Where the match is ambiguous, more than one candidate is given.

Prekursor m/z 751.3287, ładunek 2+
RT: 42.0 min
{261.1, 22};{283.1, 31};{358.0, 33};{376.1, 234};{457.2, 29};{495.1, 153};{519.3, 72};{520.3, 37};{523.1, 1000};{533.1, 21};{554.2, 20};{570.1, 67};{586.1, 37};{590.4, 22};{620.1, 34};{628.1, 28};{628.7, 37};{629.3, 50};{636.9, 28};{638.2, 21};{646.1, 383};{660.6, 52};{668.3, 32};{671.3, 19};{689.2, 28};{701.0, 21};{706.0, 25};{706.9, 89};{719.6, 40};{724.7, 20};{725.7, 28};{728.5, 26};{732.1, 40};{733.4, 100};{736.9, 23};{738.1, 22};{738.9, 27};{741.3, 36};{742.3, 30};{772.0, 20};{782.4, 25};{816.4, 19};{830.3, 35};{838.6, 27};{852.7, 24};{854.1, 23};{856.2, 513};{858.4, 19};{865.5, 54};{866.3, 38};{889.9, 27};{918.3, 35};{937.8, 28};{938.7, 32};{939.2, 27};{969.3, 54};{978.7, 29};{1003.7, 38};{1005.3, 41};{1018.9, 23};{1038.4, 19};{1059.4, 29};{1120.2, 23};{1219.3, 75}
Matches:
- ESMANIPDFDVTY: near certain
Monoisotopic mass: 1500.6443 Da
Precursor error: -0.9 ppm
Explained intensity: 25%
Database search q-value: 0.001
Protein match: UspA domain-containing protein (VNG_0743H, Q9HRD8)
Species: Halobacterium salinarum
Measured neutral mass: 1500.643 Da
Peak labels: y2 = 283.1 | y7 = 856.2 | y8 = 969.3 | b5 = 533.1 | b6 = 646.1 | b9 = 1005.3 | b10 = 1120.2 | b6-H2O = 628.1

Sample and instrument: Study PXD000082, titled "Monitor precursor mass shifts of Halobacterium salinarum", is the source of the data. Species in the dataset: Halobacterium salinarum and Homo sapiens. Conditions of this sample: strain: NRC-1; material: gas vesicle-depleted cell lysate; medium: complex Halobacterium medium with trace metals (CM+). The digestion used trypsin. Fragment spectra were generated by CID and measured on LTQ Orbitrap. MS2 resolution: low (0.5 m/z tolerance).